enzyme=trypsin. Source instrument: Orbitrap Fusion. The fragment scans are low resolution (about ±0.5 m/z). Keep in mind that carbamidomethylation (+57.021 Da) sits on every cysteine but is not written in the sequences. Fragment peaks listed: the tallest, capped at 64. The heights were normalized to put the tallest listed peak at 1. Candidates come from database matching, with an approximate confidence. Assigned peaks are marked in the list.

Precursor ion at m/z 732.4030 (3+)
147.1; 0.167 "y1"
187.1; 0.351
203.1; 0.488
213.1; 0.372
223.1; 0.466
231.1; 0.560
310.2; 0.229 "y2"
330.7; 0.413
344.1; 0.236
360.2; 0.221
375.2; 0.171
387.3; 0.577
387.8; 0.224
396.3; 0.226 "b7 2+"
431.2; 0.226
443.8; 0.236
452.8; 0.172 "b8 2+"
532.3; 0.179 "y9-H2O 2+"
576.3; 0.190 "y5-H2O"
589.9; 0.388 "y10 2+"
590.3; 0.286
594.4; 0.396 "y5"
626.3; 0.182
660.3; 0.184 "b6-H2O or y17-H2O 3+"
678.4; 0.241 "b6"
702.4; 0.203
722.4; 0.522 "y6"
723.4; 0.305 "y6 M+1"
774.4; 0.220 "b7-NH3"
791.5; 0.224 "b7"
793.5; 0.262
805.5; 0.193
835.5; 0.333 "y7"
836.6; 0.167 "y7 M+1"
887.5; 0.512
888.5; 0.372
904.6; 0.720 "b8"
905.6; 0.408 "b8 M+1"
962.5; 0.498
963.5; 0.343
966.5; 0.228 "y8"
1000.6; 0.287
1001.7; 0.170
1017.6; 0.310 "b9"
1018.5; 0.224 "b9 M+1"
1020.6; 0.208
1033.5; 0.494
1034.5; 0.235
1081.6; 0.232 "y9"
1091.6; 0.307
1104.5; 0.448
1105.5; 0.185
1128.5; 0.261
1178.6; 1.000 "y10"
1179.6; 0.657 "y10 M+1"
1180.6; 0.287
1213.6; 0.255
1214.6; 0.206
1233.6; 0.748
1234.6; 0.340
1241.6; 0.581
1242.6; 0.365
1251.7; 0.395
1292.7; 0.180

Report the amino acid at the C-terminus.
It is lysine (K).

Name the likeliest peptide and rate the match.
{"QADIIHILIPDMIQGQVYK": "99%"}

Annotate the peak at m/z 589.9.
The signal at m/z 589.9 is annotated y10 2+: the last 10 residues (PDMIQGQVYK), charge 2+.

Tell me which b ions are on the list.
b6, b7, b8 and b9.

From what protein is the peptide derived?
Ketol-acid reductoisomerase (NADP(+)) (ilvC, A9A2E4), residues 73 to 91.